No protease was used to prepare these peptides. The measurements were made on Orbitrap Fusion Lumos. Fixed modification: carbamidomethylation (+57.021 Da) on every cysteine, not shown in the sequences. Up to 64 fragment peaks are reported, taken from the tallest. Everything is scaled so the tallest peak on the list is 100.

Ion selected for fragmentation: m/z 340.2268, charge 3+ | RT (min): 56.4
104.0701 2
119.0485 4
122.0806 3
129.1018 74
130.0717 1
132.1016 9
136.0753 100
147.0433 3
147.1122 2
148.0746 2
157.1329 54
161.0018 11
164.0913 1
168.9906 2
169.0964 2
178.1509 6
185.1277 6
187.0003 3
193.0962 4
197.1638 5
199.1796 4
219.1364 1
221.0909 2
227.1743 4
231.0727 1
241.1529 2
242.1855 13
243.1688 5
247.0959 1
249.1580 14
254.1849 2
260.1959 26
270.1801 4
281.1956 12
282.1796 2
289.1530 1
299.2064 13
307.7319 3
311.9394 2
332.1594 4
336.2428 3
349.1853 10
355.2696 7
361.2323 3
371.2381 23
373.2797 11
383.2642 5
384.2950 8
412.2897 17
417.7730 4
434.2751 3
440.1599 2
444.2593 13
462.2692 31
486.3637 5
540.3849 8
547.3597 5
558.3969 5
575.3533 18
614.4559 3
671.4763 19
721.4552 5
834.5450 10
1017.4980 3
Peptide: ALYGKLLKL
ID confidence: very high, 99%
Mods: none; Chemical formula: C50H87N11O11; Calculated monoisotopic mass: 1017.6587 Da; Precursor mass error: -0.1 ppm; Explained intensity: 61%; Cleavages seen: 7 of 8; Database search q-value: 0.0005; Source protein: Intermembrane lipid transfer protein VPS13B (VPS13B, Q7Z7G8); Protein positions: 766-774; Order not shown by the fragments: A1-L2
Fragment assignments: y1 at 132.10, y2 at 260.20, y3 at 373.28, y4 at 486.36, y5 at 614.46, y5 2+ at 307.73, y6 at 671.48, y6 2+ at 336.24, y7 at 834.55, y7 2+ at 417.77, b2 at 185.13, y2-H2O at 242.19, y2-NH3 at 243.17, y3-H2O at 355.27, b7-H2O 2+ at 371.24, a2 at 157.13, int YG-CO at 193.10, int LL-CO at 199.18, int YG at 221.09, int LL at 227.17, int GKL at 299.21, int YGK at 349.19, int GKLL at 412.29, int LYGK at 462.27, imm. Y at 136.08